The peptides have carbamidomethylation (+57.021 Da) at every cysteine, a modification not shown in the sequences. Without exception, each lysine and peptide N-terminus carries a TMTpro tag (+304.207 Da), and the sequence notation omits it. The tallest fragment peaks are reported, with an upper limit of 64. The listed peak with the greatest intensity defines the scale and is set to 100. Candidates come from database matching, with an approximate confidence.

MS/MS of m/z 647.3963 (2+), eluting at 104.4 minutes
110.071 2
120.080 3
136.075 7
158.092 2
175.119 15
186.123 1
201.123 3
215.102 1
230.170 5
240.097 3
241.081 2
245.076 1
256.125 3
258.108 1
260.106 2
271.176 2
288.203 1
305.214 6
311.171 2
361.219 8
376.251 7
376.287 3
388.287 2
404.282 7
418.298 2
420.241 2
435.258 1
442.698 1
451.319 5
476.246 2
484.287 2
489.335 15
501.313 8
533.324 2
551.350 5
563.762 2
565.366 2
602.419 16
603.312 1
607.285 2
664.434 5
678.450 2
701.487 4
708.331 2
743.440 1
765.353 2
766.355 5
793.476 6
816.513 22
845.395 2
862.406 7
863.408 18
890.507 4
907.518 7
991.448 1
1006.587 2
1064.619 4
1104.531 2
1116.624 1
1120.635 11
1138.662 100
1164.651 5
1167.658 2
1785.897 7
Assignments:
m/z 175.119: y1 +R
m/z 288.203: y2 +I
m/z 501.313: y4 +NV
m/z 743.440: y6 +LE
m/z 890.507: y7 +F
m/z 404.282: b1 +V
m/z 551.350: b2 +F
m/z 664.434: b3 +L
m/z 793.476: b4 +E
m/z 907.518: b5 +N
m/z 1006.587: b6 +V
m/z 158.092: y1-NH3
m/z 271.176: y2-NH3
m/z 484.287: y4-NH3
m/z 376.287: a1
m/z 120.080: Imm-F
m/z 305.214: whole tag
Assignment: VFLENVIR (99%)
PTMs: only the fixed ones
Formula: C54[13C]7H101N13[15N]2O15
Monoisotopic mass: 1292.7777 Da
Intensity explained: 21%
Cleavages seen: 7 of 7
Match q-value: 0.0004
Neutral mass: 1292.778 Da

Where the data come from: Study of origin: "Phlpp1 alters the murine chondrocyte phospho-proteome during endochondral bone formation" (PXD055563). The material is from Mus musculus. The sample: material: chondrocytes; extract: total protein (unenriched); fraction: 03. Enzyme used for proteolysis: trypsin. Spectrometer: Orbitrap Fusion Lumos.